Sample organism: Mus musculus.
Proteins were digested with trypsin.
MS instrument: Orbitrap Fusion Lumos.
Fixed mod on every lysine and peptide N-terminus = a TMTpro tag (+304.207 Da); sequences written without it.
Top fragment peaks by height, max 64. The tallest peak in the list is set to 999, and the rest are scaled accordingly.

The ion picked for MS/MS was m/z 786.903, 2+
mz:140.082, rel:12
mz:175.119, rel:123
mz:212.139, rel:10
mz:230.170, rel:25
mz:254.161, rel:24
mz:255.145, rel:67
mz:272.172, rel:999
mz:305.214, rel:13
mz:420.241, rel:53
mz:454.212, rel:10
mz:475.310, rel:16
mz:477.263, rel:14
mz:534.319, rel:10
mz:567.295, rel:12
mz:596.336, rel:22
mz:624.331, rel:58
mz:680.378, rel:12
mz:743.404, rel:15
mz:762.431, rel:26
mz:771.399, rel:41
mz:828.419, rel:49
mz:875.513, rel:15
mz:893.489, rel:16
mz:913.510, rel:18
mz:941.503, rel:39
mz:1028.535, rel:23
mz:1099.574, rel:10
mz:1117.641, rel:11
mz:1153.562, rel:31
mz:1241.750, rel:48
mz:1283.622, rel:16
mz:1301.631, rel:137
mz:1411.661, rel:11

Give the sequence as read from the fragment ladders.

Precursor m/z = 786.903, charge = 2+, neutral mass = 1571.791 Da.

In the y series, reading runs from the C-terminus and begins at water plus a proton (19.018):
y1 175.119: +156.101 = R
y2 272.172: +97.053 = P
y(n) 1153.562: +881.390 = an unassigned stretch
Gap from the last y ion to MH+: 419.24 = D with the terminal +304.21

b series read N-terminus first; origin at a proton (1.007):
b1 420.241: +419.234 = D with the terminal +304.21
b2 477.263: +57.022 = G
b3 624.331: +147.068 = F
b4 771.399: +147.068 = F
b5 828.419: +57.020 = G
b6 941.503: +113.084 = L/I
b7 1028.535: +87.032 = S
b8 1099.574: +71.039 = A
b10 1301.631: +202.057 = a gap that fits D + S (order open)
Between the last b ion and the whole peptide (MH+ - H2O): 253.16 = a gap that fits P + R (order open)

That gives DGFFGLSA<202.057>PR; these steps do not settle the rest. L = Leu or Ile.

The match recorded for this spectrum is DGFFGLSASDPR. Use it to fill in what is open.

SD weighs 202.059, for the gap of 202.057.
Peptide mass: 1571.790 Da (calculated).

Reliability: almost certain, 99%
What each peak is: 175.119 y1 | 272.172 y2 | 1153.562 y11 | 420.241 b1 | 477.263 b2 | 624.331 b3 | 771.399 b4 | 828.419 b5 | 941.503 b6 | 1028.535 b7 | 1099.574 b8 | 1301.631 b10 | 254.161 y2-H2O | 255.145 y2-NH3 | 1283.622 b10-H2O | 596.336 a3 | 743.404 a4 | 913.510 a6 | 305.214 whole tag